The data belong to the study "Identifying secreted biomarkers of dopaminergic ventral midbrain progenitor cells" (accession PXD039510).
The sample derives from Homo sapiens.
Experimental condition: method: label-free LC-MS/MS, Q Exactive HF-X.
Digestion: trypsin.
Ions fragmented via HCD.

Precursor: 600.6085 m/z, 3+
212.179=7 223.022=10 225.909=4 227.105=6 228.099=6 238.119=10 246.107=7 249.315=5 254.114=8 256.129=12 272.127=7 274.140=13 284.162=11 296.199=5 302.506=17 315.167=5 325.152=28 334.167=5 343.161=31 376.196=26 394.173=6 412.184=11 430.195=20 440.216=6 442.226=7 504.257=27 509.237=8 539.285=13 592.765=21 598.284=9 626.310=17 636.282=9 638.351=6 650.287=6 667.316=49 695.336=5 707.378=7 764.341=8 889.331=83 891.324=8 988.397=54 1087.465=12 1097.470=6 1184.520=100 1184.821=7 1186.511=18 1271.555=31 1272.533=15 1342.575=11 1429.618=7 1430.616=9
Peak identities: y3 376.196, y4 504.257, y5 667.316, y5++ 334.167, y6 889.331, y7 988.397, y8 1087.465, y9 1184.520, y9++ 592.765, y10 1271.555, y10++ 636.282, y11 1342.575, y12 1429.618, b3 274.140, y5-NH3 650.287, y5-H2O++ 325.152, b3-H2O 256.129, b5-H2O 440.216, b7-H2O 598.284, b8-H2O 695.336, int SAS-H2O 228.099, int SAS 246.107, int SPS-H2O 254.114, int SPS 272.127, int VSP 284.162, int PVV 296.199, int SPSA 343.161, int PSASPV 539.285, y12 isotope 1430.616
Candidates:
  SVSPSASPVVC[+119.0041]YQSNR (90%)
Modifications: cysteinylation on C11; Calculated mass: 1798.7978 Da; Matched intensity: 75%; Protein: Follistatin-related protein 1 (FSTL1, Q12841); Organism: Homo sapiens; Residues the ladder does not order: S1-S3, S14-R16